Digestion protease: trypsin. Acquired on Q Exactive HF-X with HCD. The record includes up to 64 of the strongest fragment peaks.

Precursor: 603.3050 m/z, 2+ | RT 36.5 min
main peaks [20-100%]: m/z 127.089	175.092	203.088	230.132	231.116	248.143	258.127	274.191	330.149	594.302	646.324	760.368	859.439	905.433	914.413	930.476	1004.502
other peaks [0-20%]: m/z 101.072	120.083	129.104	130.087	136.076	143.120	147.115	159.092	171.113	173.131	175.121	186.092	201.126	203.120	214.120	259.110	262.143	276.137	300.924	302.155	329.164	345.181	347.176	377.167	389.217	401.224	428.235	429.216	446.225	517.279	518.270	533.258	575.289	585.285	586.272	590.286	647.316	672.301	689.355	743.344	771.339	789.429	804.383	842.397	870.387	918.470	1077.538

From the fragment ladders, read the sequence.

Precursor (2+) at m/z 603.3050: neutral mass 1204.595 Da.

The y ladder begins at 19.018 (water plus a proton) and is read from the C-terminus:
y1 175.121: +156.103 = R
y2 274.191: +99.070 = V
y3 389.217: +115.026 = D
y4 517.279: +128.062 = Q
y5 646.324: +129.045 = E
y6 760.368: +114.044 = N
y7 859.439: +99.071 = V
y8 930.476: +71.037 = A
y9 1077.538: +147.062 = F
From the final y ion to the full peptide (MH+): 128.06 = Q

b series read N-terminus first; origin at a proton (1.007):
b2 276.137: +275.130 = a gap (could be F + Q, or K + M(+15.99), in either order)
b3 347.176: +71.039 = A

The peptide that matches is QFAVNEQDVR, with a calculated mass of 1204.584 Da.

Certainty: confident
Marked peaks: 175.121 -> y1, 274.191 -> y2, 389.217 -> y3, 517.279 -> y4, 646.324 -> y5, 760.368 -> y6, 859.439 -> y7, 930.476 -> y8, 1077.538 -> y9, 276.137 -> b2, 347.176 -> b3, 743.344 -> y6-NH3, 258.127 -> b2-H2O, 259.110 -> b2-NH3, 329.164 -> b3-H2O, 330.149 -> b3-NH3, 428.235 -> b4-H2O, 429.216 -> b4-NH3, 672.301 -> b6-NH3, 914.413 -> b8-H2O, 101.072 -> a1, 248.143 -> a2, 594.302 -> precursor-H2O^2+, 214.120 -> internal VN, 120.083 -> imm F